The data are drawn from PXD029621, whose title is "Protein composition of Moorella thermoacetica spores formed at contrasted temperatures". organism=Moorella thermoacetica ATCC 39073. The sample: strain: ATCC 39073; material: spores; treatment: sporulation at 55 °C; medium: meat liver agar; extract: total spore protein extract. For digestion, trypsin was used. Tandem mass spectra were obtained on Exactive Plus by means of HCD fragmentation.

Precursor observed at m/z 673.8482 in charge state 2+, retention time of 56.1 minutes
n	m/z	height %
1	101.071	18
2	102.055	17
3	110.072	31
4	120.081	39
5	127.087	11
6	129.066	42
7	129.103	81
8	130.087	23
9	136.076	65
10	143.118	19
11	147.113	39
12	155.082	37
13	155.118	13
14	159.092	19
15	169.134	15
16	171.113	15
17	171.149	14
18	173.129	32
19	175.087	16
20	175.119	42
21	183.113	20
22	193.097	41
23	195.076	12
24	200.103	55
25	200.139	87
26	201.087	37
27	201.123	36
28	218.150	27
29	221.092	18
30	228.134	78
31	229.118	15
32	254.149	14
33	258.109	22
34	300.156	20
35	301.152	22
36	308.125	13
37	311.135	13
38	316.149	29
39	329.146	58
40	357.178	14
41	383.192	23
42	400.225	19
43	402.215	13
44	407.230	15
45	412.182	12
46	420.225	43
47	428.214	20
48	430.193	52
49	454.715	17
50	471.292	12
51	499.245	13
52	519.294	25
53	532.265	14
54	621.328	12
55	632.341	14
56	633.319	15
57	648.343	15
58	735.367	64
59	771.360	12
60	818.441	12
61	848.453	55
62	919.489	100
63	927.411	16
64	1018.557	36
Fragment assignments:
y(1) 147.113
y(2) 218.150
y(3) 420.225
y(4) 519.294
y(6) 735.367
y(7) 848.453
y(8) 919.489
y(9) 1018.557
b(2) 129.066
b(3) 200.103
b(4) 329.146
b(5) 428.214
y(1)-H2O 129.103
y(1)-NH3 130.087
y(2)-H2O 200.139
y(2)-NH3 201.123
y(3)-H2O 402.215
b(4)-H2O 311.135
a(2) 101.071
a(4) 301.152
internal GAE 258.109
internal AEV 300.156
internal SEV 316.149
internal GAEV 357.178
imm. E 102.055
imm. W 159.092
Best hit: AGAEVALSEVW[+15.9949]AK
Estimated confidence: 0.90
Monoisotopic mass: 1345.6878 Da; Mass error: -4.4 ppm; Matched intensity: 53%; Cleavages seen: 10 of 12; Precursor neutral mass: 1345.682 Da